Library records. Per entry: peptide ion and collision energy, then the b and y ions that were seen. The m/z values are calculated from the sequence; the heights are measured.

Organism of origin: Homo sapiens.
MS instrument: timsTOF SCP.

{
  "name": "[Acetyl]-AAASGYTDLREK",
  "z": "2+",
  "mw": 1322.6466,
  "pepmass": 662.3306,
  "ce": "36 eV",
  "peaks": [[256.13,0.498,"b3"],[343.16,0.278,"b4"],[400.18,0.421,"b5"],[432.26,0.861,"y3"],[545.34,0.335,"y4"],[563.25,0.373,"b6"],[660.37,0.249,"y5"],[664.29,0.411,"b7"],[761.42,0.651,"y6"],[924.48,0.479,"y7"],[981.50,1.000,"y8"],[1048.51,0.397,"b10"],[1068.53,0.129,"y9"],[1139.57,0.431,"y10"]]
}

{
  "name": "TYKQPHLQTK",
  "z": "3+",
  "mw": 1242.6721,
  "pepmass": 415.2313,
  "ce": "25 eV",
  "peaks": [[248.16,0.508,"y2"],[362.21,0.811,"y6^2"],[376.22,0.515,"y3"],[489.30,0.553,"y4"],[490.29,0.545,"y8^2"],[521.27,0.258,"b4"],[571.82,0.849,"y9^2"],[626.36,0.561,"y5"],[723.41,1.000,"y6"],[851.47,0.538,"y7"]]
}

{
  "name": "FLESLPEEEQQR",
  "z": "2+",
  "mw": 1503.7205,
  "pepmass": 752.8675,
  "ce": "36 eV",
  "peaks": [[261.16,0.768,"b2"],[390.20,0.481,"b3"],[431.24,0.333,"y3"],[477.23,0.644,"b4"],[560.28,0.651,"y4"],[590.32,0.574,"b5"],[818.36,0.527,"y6"],[915.42,1.000,"y7"],[1028.50,0.419,"y8"],[1115.53,0.628,"y9"]]
}

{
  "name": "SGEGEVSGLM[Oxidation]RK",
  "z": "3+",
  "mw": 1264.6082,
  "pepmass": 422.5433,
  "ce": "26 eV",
  "peaks": [[354.20,1.000,"y6^2"],[460.17,0.949,"b5"],[496.76,0.679,"y9^2"],[559.24,0.503,"b6"],[589.80,0.394,"y11^2"],[620.35,0.635,"y5"],[707.39,0.679,"y6"],[806.46,0.255,"y7"]]
}

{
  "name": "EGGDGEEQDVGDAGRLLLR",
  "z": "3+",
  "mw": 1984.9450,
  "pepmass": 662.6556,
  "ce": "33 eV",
  "peaks": [[364.25,0.430,"y6^2"],[399.77,0.558,"y7^2"],[485.79,0.455,"y9^2"],[545.18,0.353,"b6"],[592.84,0.438,"y11^2"],[656.87,1.000,"y12^2"],[674.23,0.037,"b7"],[721.39,0.623,"y13^2"],[785.91,0.217,"y14^2"],[798.53,0.205,"y7"],[814.42,0.394,"y15^2"],[871.94,0.512,"y16^2"],[900.45,0.299,"y17^2"]]
}

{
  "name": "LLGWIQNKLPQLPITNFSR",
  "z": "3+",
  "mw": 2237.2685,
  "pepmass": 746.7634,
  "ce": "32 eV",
  "peaks": [[284.20,0.599,"b3"],[417.73,0.522,"y7^2"],[470.28,0.363,"b4"],[474.27,0.472,"y8^2"],[586.82,0.302,"y10^2"],[646.38,0.571,"b11^2"],[702.92,0.461,"b12^2"],[711.42,0.302,"b6"],[807.99,0.060,"b14^2"],[825.46,0.472,"b7"],[828.47,0.753,"y14^2"],[834.45,0.555,"y7"],[885.01,1.000,"y15^2"],[947.53,0.352,"y8"],[1006.56,0.522,"y17^2"],[1066.64,0.225,"b9"]]
}